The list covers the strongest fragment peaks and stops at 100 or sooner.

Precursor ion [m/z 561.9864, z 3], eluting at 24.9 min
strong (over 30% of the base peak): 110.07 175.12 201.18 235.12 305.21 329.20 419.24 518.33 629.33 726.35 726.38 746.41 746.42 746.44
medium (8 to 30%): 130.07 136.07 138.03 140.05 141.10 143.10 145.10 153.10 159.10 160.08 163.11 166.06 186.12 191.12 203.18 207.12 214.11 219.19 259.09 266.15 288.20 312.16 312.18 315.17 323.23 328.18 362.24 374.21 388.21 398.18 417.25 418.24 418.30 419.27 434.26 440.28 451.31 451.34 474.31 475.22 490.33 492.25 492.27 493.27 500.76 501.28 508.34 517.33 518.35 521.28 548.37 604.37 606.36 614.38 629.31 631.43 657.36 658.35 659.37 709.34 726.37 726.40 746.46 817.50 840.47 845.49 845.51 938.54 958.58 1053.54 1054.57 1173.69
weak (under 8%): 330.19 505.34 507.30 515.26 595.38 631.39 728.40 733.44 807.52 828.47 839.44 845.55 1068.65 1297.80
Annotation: b4 746.44 | b11-H2O++ 746.42 | b2 518.33 | y3 329.20 | y1 175.12 | tag ion 305.21 | a2 490.33 | b5 845.51 | y5 629.31 | y6 726.37 | y4 492.25 | internal PHY 398.18 | a5 817.50 | y6-NH3 709.34 | internal VID 328.18 | b3-NH3 614.38 | y8 938.54 | b6 958.58 | y9 1053.54 | b5-NH3 828.47 | y7 839.44
Best match: [iTRAQ8plex]-NVIDVIPHYPGR (99%)
Molecular formula: C70[13C]7H122N21[15N]O20
Explained intensity: 28%
Bond coverage: 9 of 11
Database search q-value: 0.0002
Precursor neutral mass: 1682.937 Da

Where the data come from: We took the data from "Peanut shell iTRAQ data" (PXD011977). The biological source of the sample is Arachis hypogaea. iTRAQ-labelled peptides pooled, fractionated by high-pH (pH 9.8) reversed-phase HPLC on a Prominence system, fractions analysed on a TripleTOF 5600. Sample conditions: run type: fraction series; material: shell; extract: high-pH reversed-phase peptide fraction; itraq channels: mixed treatment conditions. For digestion, trypsin was used. Instrument: TripleTOF 5600.